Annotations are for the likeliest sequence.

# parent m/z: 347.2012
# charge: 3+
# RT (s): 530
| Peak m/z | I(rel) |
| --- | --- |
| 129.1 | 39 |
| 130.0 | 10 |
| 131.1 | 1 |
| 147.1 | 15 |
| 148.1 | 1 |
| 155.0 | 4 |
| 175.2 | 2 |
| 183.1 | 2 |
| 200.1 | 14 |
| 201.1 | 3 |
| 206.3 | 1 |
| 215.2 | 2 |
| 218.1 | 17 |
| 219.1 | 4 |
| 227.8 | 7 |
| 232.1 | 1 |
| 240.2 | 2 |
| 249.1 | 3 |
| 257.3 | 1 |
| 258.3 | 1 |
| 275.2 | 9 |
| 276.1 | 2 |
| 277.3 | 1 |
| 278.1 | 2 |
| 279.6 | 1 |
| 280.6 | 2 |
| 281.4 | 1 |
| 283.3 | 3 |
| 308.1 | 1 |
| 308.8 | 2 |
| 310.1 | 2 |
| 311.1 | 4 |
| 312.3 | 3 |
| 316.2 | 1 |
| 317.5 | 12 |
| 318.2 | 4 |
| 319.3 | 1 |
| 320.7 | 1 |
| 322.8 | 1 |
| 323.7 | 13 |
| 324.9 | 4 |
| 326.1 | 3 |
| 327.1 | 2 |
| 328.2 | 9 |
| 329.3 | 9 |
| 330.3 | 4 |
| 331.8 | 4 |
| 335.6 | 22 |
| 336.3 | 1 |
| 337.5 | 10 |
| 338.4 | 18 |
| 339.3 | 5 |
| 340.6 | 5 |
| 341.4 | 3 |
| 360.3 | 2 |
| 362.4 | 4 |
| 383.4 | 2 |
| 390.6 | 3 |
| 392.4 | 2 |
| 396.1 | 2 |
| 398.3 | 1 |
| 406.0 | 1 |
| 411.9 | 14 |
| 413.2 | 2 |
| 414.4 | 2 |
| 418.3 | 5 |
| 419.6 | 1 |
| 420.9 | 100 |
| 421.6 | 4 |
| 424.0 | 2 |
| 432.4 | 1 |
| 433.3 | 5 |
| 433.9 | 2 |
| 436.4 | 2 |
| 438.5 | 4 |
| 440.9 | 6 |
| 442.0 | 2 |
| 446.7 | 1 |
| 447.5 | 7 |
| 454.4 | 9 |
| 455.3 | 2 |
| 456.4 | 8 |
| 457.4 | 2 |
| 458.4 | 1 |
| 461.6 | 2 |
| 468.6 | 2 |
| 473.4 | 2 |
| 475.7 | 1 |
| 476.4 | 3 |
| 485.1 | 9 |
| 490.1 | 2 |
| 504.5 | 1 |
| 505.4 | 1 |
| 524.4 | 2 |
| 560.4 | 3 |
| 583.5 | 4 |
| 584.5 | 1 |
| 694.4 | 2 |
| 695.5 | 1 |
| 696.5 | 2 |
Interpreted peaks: b3^2 or y1-H2O (129.1); y1 (147.1); b2 (200.1); y3 (317.5); y9^3 (323.7); y7^2 (392.4); y8-H2O^2 (411.9); y8^2 (420.9); y4 (454.4); y4 13C (455.3); y9^2 (485.1); y5 (583.5); y5 13C (584.5)
Ranked matches:
* AKGSIEHGLK, very strong
Modifications: none; Bond coverage: 7 of 9; Source protein: Small ribosomal subunit protein uS11 (rpsK, P04969); Residues: 73-82; Observed mass: 1038.582 Da; Termini: one end was not made by the enzyme; Residues whose order the peaks leave open: S4-I5, G8-L9

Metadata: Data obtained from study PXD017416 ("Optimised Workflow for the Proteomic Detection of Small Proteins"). Species: Bacillus subtilis subsp. subtilis str. 168. Conditions of this sample: strain: 168 trp+; material: cells (intracellular proteins); extract: Arg-C digest; method: LTQ Orbitrap Elite, CID. Fragmented using CID. Fragment m/z values are accurate only to about 0.5.